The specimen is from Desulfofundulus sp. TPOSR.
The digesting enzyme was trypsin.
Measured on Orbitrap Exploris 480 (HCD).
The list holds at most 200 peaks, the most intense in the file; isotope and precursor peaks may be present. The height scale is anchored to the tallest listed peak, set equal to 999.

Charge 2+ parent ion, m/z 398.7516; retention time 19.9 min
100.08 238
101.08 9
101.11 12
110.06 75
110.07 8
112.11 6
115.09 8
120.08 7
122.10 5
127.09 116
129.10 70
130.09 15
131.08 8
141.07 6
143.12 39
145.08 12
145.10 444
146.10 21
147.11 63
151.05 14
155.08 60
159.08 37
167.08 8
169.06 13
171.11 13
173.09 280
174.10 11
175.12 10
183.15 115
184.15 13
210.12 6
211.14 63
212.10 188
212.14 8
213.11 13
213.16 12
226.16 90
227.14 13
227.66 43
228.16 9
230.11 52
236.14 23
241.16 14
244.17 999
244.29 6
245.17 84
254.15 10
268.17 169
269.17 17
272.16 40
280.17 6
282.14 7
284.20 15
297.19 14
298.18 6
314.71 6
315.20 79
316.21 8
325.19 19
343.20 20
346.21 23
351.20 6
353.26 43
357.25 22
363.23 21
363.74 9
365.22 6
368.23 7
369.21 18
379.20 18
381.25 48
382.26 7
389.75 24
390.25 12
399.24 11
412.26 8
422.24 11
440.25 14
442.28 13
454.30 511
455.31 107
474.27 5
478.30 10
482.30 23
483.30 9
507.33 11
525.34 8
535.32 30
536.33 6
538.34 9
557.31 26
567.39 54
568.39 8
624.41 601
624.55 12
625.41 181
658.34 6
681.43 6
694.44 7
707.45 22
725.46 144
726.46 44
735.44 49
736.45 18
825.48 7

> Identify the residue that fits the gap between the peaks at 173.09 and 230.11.
The observed gap, 57.02, agrees with the residue mass of glycine (G), 57.02.

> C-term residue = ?
K (lysine).

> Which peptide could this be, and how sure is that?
{"ATGLPIPK": 0.99}

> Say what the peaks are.
K immonium at 101.11 | y1-18 at 129.10 | y1-17 at 130.09 | int. TG-28 at 131.08 | int. TG-18 at 141.07 | int. GL-28 at 143.12 | a2 at 145.10 | a2 M+1 at 146.10 | y1 at 147.11 | b2-18 at 155.08 | int. TG at 159.08 | int. GL at 171.11 | b2 at 173.09 | b2 M+1 at 174.10 | int. LP-28 at 183.15 | int. LP-28 M+1 at 184.15 | int. LP at 211.14 | b3-18 at 212.10 | b3-18 M+1 at 213.11 | y2-18 at 226.16 | y2-17 at 227.14 | y4^2 at 227.66 | y4^2 M+1 at 228.16 | b3 at 230.11 | y2 at 244.17 | y2 M+1 at 245.17 | int. TGL-18 at 254.15 | int. GLP at 268.17 | int. GLP M+1 at 269.17 | int. TGL at 272.16 | y5^2 at 284.20 | a4 at 315.20 | a4 M+1 at 316.21 | b4-18 at 325.19 | b4 at 343.20 | y3 at 357.25 | y7^2 at 363.23 | y7^2 M+1 at 363.74 | int. TGLP at 369.21 | int. GLPI at 381.25 | int. GLPI M+1 at 382.26 | precursor-18^2 at 389.75 | precursor-18^2 M+1 at 390.25 | b5-18 at 422.24 | b5 at 440.25 | y4 at 454.30 | y4 M+1 at 455.31 | b6-18 at 535.32 | y5 at 567.39 | y5 M+1 at 568.39 | y6 at 624.41 | y6 M+1 at 625.41 | y7-18 at 707.45 | y7 at 725.46 | y7 M+1 at 726.46

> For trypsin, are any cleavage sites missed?
None were missed.

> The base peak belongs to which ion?
For m/z 244.17, the assignment is y2: the last 2 residues (PK), charge 1+.

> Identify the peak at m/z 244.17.
The peak at m/z 244.17 belongs to y2, i.e. the last 2 residues (PK), charge 1+.